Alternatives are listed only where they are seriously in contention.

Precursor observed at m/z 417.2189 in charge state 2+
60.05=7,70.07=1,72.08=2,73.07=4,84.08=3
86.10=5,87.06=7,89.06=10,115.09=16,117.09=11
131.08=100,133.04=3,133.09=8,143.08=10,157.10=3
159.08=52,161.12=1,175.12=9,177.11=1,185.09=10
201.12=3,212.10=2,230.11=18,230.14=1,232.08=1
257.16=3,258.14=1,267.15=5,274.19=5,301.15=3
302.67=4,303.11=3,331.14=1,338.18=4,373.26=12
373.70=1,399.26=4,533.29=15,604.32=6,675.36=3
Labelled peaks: 175.12 -> y1, 274.19 -> y2, 373.26 -> y3, 533.29 -> y4, 267.15 -> y4++, 604.32 -> y5, 302.67 -> y5++, 675.36 -> y6, 338.18 -> y6++, 373.70 -> y7++, 159.08 -> b2, 230.11 -> b3, 301.15 -> b4, 257.16 -> y2-NH3, 212.10 -> b3-H2O, 60.05 -> a1, 131.08 -> a2, 115.09 -> AA-CO internal, 143.08 -> AA internal, 232.08 -> AC(cam) internal, 303.11 -> AAC(cam) internal, 331.14 -> AC(cam)V internal, 72.08 -> immonium V, 133.04 -> immonium C(cam)
Top hit: SAAAC(cam)VVR
How sure: 99%
PTMs: carbamidomethylation on C5
Chemical formula: C33H60N12O11S
Mass error: +0.9 ppm
Explained intensity: 80%
Bonds covered: 7 of 7
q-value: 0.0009
Organism: Helicobacter pylori

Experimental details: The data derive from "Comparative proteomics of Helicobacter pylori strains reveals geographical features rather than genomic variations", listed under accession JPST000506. Experimental condition: organism: Helicobacter pylori. Protease used: trypsin.